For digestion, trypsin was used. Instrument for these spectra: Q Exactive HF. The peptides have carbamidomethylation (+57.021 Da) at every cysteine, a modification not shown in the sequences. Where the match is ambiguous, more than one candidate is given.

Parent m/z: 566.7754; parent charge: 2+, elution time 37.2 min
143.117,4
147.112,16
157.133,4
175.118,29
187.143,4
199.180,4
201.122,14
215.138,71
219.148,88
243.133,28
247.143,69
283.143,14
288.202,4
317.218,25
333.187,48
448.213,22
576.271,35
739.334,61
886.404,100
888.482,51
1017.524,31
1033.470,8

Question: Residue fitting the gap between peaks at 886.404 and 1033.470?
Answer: Peak-to-peak difference 147.066; matches phenylalanine (F), residue mass 147.068.

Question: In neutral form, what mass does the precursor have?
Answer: A neutral mass of 1131.536 Da follows from (m/z − 1.00728) × 2.

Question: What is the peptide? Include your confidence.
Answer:
  VFFYQDSAR, probability 99%

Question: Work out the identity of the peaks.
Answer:
y1: 175.118
y3: 333.187
y4: 448.213
y5: 576.271
y6: 739.334
y7: 886.404
y8: 1033.470
b2: 247.143
a2: 219.148

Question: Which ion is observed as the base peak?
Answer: The signal at m/z 886.404 is annotated y7: the last 7 residues (FYQDSAR), charge 1+.